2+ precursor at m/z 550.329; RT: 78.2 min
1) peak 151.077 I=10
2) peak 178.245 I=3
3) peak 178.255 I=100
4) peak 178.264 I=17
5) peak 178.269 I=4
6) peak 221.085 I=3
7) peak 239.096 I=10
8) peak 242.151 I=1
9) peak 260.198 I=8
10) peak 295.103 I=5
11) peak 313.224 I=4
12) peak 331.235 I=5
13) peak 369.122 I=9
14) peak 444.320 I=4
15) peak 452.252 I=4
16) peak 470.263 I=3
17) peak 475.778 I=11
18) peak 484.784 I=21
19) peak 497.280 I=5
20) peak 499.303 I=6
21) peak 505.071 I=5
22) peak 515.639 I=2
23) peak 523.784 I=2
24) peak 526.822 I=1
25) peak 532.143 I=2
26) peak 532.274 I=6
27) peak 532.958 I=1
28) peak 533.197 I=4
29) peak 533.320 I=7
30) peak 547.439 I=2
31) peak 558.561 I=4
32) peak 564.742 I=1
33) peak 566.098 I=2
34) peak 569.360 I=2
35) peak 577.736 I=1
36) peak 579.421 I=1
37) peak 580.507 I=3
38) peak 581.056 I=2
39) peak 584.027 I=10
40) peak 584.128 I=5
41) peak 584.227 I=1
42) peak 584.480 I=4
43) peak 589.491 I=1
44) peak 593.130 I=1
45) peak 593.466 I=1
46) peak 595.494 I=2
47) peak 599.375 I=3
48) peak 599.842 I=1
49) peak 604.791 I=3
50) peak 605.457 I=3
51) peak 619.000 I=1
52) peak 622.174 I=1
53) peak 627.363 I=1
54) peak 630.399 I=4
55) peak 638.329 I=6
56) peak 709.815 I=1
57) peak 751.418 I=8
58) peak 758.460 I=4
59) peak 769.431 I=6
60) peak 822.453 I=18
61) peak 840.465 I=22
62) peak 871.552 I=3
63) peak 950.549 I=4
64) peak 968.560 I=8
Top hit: EVIQWLAKL, 99%
Modifications: none; Chemical formula: C53H86N12O13; Calculated mass: 1098.6437 Da; Backbone bonds with an ion: 7 of 8; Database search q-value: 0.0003; Residues whose order the peaks leave open: E1-V2
Assignments: 260.198 -> y2+; 313.224 -> y3-H2O+; 331.235 -> y3+; 444.320 -> y4+; 452.252 -> b4-H2O+; 470.263 -> b4+; 475.778 -> b8-H2O++; 484.784 -> b8++; 499.303 -> internal WLAK; 630.399 -> y5+; 638.329 -> b5-H2O+; 751.418 -> b6-H2O+; 758.460 -> y6+; 769.431 -> b6+; 822.453 -> b7-H2O+; 840.465 -> b7+; 871.552 -> y7+; 950.549 -> b8-H2O+; 968.560 -> b8+

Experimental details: The sample was taken from Homo sapiens. Recorded for this sample: material: brain tumor tissue; clinical group: medulloblastoma; extract: HLA class I immunoprecipitation (W6/32). Note that the peptides were measured with no protease digestion. Fragmentation by CID; spectra measured on Orbitrap Fusion Lumos.